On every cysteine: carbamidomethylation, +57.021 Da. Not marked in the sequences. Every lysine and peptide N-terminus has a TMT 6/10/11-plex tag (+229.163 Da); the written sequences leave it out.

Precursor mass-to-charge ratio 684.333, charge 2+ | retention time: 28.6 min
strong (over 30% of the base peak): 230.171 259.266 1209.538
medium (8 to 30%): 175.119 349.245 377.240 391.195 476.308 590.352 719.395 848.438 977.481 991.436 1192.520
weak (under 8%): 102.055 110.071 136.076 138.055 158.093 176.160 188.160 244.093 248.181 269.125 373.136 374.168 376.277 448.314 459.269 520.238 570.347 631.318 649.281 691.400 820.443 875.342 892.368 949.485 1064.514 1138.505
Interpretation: FVNEEESER
Certainty: 0.99
Molecular formula: C55[13C]4H91N14[15N]O22 | Calculated mass: 1366.6568 Da | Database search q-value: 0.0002 | Order taken from the database: none
What each peak is:
- 175.119: y1
- 391.195: y3
- 520.238: y4
- 649.281: y5
- 892.368: y7
- 991.436: y8
- 377.240: b1
- 476.308: b2
- 590.352: b3
- 719.395: b4
- 848.438: b5
- 977.481: b6
- 1064.514: b7
- 158.093: y1-NH3
- 374.168: y3-NH3
- 875.342: y7-NH3
- 349.245: a1
- 448.314: a2
- 691.400: a4
- 820.443: a5
- 949.485: a6
- 373.136: internal-NEE
- 102.055: immonium E
- 230.171: whole tag

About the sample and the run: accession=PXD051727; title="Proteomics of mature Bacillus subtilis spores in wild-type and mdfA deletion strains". The sample is from Bacillus subtilis PY79. Sample conditions: strain: PY79; material: mature spores; extract: high pH reversed-phase peptide fraction; fraction: 1. Peptides were produced with trypsin as the protease. Spectrometer: Orbitrap Fusion.